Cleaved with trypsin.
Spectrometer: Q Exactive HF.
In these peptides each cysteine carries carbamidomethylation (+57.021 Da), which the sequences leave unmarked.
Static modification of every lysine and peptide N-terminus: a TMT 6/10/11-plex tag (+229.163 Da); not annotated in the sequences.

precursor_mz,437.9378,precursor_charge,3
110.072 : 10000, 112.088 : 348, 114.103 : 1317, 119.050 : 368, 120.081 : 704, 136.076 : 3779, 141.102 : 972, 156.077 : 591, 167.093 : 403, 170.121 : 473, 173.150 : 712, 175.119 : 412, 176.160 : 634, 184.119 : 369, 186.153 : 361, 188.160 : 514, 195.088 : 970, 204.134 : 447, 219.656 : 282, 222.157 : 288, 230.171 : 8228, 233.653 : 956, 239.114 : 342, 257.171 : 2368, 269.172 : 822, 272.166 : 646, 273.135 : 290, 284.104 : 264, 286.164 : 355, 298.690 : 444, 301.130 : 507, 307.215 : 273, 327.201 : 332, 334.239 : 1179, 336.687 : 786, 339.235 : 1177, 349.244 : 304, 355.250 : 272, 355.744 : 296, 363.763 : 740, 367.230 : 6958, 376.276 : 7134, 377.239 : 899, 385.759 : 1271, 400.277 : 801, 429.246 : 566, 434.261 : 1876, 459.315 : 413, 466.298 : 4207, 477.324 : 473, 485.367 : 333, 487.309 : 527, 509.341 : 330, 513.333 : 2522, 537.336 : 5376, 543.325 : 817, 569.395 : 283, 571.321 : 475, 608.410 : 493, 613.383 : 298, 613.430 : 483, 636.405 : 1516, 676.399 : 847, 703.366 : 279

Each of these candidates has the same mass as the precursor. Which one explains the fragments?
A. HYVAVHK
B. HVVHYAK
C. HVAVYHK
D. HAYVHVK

The answer is C, HVAVYHK. b and y ions that find a matching peak: 5 for A, 5 for B, 11 for C and 3 for D.

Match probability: 99%
Peaks accounted for:
- y1, 376.276
- y2, 513.333
- y2++, 257.171
- y3, 676.399
- b1, 367.230
- b1++, 184.119
- b2, 466.298
- b2++, 233.653
- b3, 537.336
- b3++, 269.172
- b4, 636.405
- a1, 339.235
- a3, 509.341
- a4, 608.410
- int(YH-CO), 273.135
- int(YH), 301.130
- Imm-H, 110.072
- Imm-Y, 136.076
- intact tag, 230.171